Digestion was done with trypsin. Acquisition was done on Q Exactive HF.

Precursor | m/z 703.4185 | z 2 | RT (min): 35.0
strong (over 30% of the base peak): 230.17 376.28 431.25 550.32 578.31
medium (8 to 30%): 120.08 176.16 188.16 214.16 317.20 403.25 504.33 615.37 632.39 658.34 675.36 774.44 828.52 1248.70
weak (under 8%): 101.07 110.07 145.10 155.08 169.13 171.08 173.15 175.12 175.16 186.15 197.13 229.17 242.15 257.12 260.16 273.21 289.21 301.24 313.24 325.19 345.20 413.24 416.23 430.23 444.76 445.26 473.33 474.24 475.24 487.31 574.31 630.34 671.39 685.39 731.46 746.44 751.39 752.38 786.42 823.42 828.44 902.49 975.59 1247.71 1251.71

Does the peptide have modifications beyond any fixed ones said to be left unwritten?
Yes, report a TMT 6/10/11-plex tag on the N-terminus and a TMT 6/10/11-plex tag on K8.

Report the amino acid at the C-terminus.
Lysine [K].

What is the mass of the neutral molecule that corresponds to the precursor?
1404.822 Da; that is (m/z − 1.00728) times 2.

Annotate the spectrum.
101.07 = imm Q, 120.08 = imm F, 169.13 = int. PV-CO, 197.13 = int. PV, 230.17 = intact tag, 257.12 = int. QQ, 289.21 = a1+, 317.20 = b1+, 325.19 = int. PVQ, 376.28 = y1+, 403.25 = a2+, 413.24 = b2-H2O+, 431.25 = b2+, 487.31 = y2-NH3+, 504.33 = y2+, 550.32 = a3+, 578.31 = b3+, 615.37 = y3-NH3+, 632.39 = y3+, 658.34 = b4-NH3+, 675.36 = b4+, 731.46 = y4+, 746.44 = a5+, 774.44 = b5+, 828.52 = y5+, 902.49 = b6+, 975.59 = y6+

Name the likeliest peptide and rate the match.
(+229.16)-SNFPVQQK(+229.16) (firm)

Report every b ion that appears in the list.
b1, b2, b3, b4, b5 and b6.

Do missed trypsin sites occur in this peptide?
There are none.

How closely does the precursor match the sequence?
That is an error of +6.6 ppm, since the calculated m/z is 703.4138.